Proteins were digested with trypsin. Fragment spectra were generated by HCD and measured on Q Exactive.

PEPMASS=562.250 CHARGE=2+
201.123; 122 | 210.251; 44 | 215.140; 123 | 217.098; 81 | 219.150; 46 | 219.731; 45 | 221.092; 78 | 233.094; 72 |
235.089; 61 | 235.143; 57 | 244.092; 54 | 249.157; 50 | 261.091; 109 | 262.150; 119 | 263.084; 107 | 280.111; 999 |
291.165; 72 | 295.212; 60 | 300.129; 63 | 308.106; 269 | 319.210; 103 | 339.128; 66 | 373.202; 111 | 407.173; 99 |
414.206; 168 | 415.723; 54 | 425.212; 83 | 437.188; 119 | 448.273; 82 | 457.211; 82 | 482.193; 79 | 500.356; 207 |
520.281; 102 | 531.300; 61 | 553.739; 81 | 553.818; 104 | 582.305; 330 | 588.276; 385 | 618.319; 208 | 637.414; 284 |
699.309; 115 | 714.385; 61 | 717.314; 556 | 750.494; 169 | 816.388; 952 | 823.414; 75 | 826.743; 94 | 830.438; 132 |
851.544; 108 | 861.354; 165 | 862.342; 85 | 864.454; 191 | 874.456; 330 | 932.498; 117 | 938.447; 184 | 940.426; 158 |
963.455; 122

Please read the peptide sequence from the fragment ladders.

Given a precursor m/z of 562.250 and a charge of 2+, the neutral mass equals 1122.485 Da.

Series: y; read from: C-terminus; start: water plus a proton (19.018):
y2 262.150: +243.132 = possibly D + K, or R + S (order not shown)
y3 425.212: +163.062 = Y
y4 588.276: +163.064 = Y
y5 717.314: +129.038 = E
y6 816.388: +99.074 = V
y7 963.455: +147.067 = F
Remainder from the last y ion to MH+: 160.04 = C(+57.02)

b ions: N-terminus first, starting mass one proton (1.007):
b2 308.106: +307.099 = possibly C(+57.02) + F (order not shown)
b3 407.173: +99.067 = V
b? 862.342: +455.169 = a gap, not read here
From the last b ion up to MH+ less water: 243.14 = possibly D + K, or R + S (order not shown)

Combined: C[+57.0215]FVEYY[gap 243.132]. These steps give only the mass of each gap.

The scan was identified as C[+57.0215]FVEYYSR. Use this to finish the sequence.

The gap of 243.132 is SR, calculated 243.133.
The whole peptide comes to 1122.480 Da, against 1122.485 measured.

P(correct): 0.99
Assignments: {"262.150": "y2+ +SR", "425.212": "y3+ +Y", "588.276": "y4+ +Y", "717.314": "y5+ +E", "816.388": "y6+ +V", "963.455": "y7+ +F", "308.106": "b2+ +C[+57.0215]F", "407.173": "b3+ +V", "862.342": "b6+ +EYY", "699.309": "y5-H2O+", "280.111": "a2+", "553.739": "precursor-NH3++"}